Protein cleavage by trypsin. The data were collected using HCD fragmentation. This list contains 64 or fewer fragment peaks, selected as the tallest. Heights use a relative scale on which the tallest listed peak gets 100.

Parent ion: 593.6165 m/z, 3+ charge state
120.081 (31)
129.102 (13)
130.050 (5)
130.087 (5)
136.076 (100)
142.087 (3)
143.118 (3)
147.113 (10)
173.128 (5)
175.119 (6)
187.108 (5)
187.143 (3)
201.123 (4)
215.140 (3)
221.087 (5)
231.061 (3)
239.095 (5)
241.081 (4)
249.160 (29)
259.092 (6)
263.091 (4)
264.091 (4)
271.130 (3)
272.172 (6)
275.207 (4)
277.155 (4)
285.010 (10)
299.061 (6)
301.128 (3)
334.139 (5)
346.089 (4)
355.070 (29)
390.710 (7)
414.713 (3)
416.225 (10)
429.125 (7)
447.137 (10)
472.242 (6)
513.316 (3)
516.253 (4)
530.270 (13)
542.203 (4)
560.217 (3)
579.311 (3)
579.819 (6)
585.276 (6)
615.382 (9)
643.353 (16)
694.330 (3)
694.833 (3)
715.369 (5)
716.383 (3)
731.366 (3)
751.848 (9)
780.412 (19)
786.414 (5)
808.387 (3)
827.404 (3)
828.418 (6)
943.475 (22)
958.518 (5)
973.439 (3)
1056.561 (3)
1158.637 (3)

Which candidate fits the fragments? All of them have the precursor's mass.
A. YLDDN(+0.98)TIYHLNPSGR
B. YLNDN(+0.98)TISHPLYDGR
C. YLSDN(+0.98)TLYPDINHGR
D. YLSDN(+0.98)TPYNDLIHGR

Choose A, YLDDN(+0.98)TIYHLNPSGR. The matched b and y ions number 14 for A, 5 for B, 4 for C and 4 for D.

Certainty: fairly high
Matched peaks: 136.076 -> imm. Y, 175.119 -> y1, 187.143 -> int(TI-CO), 215.140 -> int(TI), 231.061 -> int(DD), 249.160 -> a2, 277.155 -> b2, 301.128 -> int(YH), 346.089 -> int(DDN(+0.98)), 390.710 -> y7²⁺, 416.225 -> y4, 447.137 -> int(DDN(+0.98)T), 472.242 -> y8²⁺, 530.270 -> y5, 579.311 -> y10²⁺, 643.353 -> y6, 694.330 -> y12²⁺, 694.833 -> y12²⁺ M+1, 751.848 -> y13²⁺, 780.412 -> y7, 808.387 -> y14²⁺, 943.475 -> y8, 1056.561 -> y9